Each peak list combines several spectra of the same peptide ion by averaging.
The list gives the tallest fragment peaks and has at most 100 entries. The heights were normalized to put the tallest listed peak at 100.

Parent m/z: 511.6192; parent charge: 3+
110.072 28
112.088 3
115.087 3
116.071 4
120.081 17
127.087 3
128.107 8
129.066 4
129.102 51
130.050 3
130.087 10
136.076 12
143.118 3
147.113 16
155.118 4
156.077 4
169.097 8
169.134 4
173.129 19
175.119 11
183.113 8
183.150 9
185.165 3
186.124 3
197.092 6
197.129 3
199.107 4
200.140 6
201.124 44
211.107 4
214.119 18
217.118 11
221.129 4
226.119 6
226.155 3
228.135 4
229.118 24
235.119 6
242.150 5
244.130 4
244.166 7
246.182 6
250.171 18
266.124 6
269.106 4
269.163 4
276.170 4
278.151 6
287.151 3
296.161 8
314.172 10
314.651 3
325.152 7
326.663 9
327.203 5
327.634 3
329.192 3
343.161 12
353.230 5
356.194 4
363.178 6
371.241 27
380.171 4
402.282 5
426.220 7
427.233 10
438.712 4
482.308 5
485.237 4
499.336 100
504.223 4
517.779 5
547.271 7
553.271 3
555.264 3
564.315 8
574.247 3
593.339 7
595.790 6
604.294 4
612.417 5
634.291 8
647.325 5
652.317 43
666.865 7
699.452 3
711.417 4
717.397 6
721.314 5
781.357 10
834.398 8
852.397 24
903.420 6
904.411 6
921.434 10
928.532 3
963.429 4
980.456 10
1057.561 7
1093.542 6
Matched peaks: y1 at 147.113, y3 at 402.282, y4 at 499.336, y4^2 at 250.171, y5 at 612.417, y6 at 699.452, y8 at 928.532, y9 at 1057.561, y10^2 at 593.339, y11^2 at 666.865, y12^2 at 717.397, b2 at 201.124, b7 at 834.398, b8 at 921.434, y1-18 at 129.102, y1-17 at 130.087, y4-17 at 482.308, b2-18 at 183.113, b8-18 at 903.420, b8-17 at 904.411, a2 at 173.129, int PVR at 353.230, imm. R-17 at 112.088, imm. F at 120.081
Putative peptide: VTFKEDNSLPVRK, probability 99%
Mods: none | Theoretical neutral mass: 1531.8358 Da | Matched intensity: 40% | Backbone bonds with an ion: 10 of 12 | Organism: Escherichia coli

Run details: Species sampled: Escherichia coli. Fragmented using HCD.